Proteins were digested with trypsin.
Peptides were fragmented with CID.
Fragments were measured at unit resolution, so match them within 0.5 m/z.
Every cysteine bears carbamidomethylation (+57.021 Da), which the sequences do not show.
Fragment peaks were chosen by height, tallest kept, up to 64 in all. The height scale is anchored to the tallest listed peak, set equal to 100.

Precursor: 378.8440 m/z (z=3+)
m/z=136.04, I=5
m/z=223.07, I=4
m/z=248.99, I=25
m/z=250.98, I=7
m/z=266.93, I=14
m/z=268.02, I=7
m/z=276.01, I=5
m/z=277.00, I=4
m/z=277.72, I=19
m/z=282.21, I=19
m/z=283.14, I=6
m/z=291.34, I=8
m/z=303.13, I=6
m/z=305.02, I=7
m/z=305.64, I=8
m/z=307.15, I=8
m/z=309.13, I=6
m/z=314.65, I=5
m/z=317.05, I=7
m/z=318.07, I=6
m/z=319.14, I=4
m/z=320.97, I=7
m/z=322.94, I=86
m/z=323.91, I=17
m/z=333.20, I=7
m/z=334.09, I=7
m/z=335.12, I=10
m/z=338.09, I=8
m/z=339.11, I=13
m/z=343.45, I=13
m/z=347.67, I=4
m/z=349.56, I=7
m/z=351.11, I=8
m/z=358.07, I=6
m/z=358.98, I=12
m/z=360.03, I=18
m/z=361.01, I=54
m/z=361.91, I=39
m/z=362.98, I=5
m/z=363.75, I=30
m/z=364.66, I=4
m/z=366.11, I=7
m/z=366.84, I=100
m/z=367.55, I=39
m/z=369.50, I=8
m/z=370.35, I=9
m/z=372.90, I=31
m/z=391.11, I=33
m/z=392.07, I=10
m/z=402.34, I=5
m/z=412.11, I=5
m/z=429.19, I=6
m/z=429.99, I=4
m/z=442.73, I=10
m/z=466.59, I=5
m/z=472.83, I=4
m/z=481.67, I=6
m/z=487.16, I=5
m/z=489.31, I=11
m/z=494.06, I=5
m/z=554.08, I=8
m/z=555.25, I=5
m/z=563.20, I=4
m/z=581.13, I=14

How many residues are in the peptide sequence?
The peptide has 9 residues.

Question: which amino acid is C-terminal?
Arginine, symbol R.

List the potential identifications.
  RSYSSYDTR 95%

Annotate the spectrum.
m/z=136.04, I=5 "immonium Y"
m/z=223.07, I=4 "?"
m/z=248.99, I=25 "?"
m/z=250.98, I=7 "?"
m/z=266.93, I=14 "?"
m/z=268.02, I=7 "?"
m/z=276.01, I=5 "y2"
m/z=277.00, I=4 "?"
m/z=277.72, I=19 "y4 2+"
m/z=282.21, I=19 "b5-H2O 2+"
m/z=283.14, I=6 "?"
m/z=291.34, I=8 "?"
m/z=303.13, I=6 "?"
m/z=305.02, I=7 "?"
m/z=305.64, I=8 "?"
m/z=307.15, I=8 "?"
m/z=309.13, I=6 "?"
m/z=314.65, I=5 "?"
m/z=317.05, I=7 "?"
m/z=318.07, I=6 "?"
m/z=319.14, I=4 "?"
m/z=320.97, I=7 "?"
m/z=322.94, I=86 "?"
m/z=323.91, I=17 "?"
m/z=333.20, I=7 "?"
m/z=334.09, I=7 "?"
m/z=335.12, I=10 "?"
m/z=338.09, I=8 "?"
m/z=339.11, I=13 "?"
m/z=343.45, I=13 "?"
m/z=347.67, I=4 "?"
m/z=349.56, I=7 "?"
m/z=351.11, I=8 "?"
m/z=358.07, I=6 "?"
m/z=358.98, I=12 "?"
m/z=360.03, I=18 "?"
m/z=361.01, I=54 "?"
m/z=361.91, I=39 "?"
m/z=362.98, I=5 "?"
m/z=363.75, I=30 "b6-H2O 2+"
m/z=364.66, I=4 "?"
m/z=366.11, I=7 "?"
m/z=366.84, I=100 "?"
m/z=367.55, I=39 "?"
m/z=369.50, I=8 "?"
m/z=370.35, I=9 "?"
m/z=372.90, I=31 "?"
m/z=391.11, I=33 "y3"
m/z=392.07, I=10 "y3 iso1"
m/z=402.34, I=5 "?"
m/z=412.11, I=5 "?"
m/z=429.19, I=6 "?"
m/z=429.99, I=4 "?"
m/z=442.73, I=10 "?"
m/z=466.59, I=5 "?"
m/z=472.83, I=4 "?"
m/z=481.67, I=6 "?"
m/z=487.16, I=5 "?"
m/z=489.31, I=11 "?"
m/z=494.06, I=5 "b4"
m/z=554.08, I=8 "y4"
m/z=555.25, I=5 "?"
m/z=563.20, I=4 "?"
m/z=581.13, I=14 "b5"

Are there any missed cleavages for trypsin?
1 found, after R1.

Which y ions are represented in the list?
y2, y3 and y4.

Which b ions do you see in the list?
b4 and b5.